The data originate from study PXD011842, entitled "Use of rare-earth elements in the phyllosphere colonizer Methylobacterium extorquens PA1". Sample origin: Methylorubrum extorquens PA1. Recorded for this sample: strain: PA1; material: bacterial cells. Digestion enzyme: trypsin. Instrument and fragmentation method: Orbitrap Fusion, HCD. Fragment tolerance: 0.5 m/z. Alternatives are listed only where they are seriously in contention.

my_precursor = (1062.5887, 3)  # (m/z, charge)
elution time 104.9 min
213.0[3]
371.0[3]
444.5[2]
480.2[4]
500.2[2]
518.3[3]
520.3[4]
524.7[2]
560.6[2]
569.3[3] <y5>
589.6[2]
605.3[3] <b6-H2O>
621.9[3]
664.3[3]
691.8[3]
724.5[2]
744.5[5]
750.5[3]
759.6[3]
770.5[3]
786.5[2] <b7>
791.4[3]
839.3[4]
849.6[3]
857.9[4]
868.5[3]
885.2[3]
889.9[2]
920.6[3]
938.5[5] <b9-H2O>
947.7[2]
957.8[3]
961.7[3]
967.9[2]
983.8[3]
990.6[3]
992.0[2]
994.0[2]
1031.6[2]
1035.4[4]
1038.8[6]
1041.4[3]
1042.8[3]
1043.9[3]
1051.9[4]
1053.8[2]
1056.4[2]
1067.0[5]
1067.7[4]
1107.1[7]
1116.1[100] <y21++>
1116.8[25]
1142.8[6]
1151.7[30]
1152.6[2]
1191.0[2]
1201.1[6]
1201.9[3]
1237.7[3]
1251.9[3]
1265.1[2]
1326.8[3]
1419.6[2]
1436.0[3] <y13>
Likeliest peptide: FTGTESYVAPPDLTTAVNAAIVLERPLLVK [fairly high]
Modifications: none | Elemental formula: C146H237N35O44 | Monoisotopic mass: 3184.7384 Da | Intensity explained: 34% | Bonds covered: 4 of 29